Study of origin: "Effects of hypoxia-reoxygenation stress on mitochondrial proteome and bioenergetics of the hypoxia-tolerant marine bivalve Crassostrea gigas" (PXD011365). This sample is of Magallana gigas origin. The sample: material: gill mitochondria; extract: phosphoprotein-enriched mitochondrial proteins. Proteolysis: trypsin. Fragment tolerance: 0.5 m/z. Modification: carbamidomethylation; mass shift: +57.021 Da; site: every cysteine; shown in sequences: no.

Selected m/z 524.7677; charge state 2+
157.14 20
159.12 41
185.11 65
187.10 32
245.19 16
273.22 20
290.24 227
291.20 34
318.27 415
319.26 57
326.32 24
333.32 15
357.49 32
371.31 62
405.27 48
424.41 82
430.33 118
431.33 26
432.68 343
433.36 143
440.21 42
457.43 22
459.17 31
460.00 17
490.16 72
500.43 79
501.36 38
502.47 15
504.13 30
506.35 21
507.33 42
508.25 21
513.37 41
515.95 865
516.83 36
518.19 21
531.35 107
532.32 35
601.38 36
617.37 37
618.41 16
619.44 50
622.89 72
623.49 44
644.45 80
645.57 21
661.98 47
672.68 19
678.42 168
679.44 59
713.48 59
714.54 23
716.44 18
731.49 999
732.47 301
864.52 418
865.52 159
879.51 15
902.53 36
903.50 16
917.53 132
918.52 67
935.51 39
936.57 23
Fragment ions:
333.32: y2+
430.33: y3+
531.35: y4+
644.45: y5+
731.49: y6+
917.53: y7+
318.27: b2+
405.27: b3+
619.44: b5+
716.44: b6+
902.53: b7+
513.37: y4-H2O+
713.48: y6-H2O+
601.38: b5-H2O+
290.24: a2+
515.95: precursor-H2O++
159.12: immonium W
431.33: y3+ M+1
532.32: y4+ M+1
645.57: y5+ M+1
732.47: y6+ M+1
903.50: b7+ M+1
918.52: y7+ M+1
Putative IDs:
- MWSLTPWK | very high, 99%
PTMs: none
Theoretical neutral mass: 1047.5212 Da
Error: -0.3 ppm
Explained intensity: 59%
Stretches of unproven order: none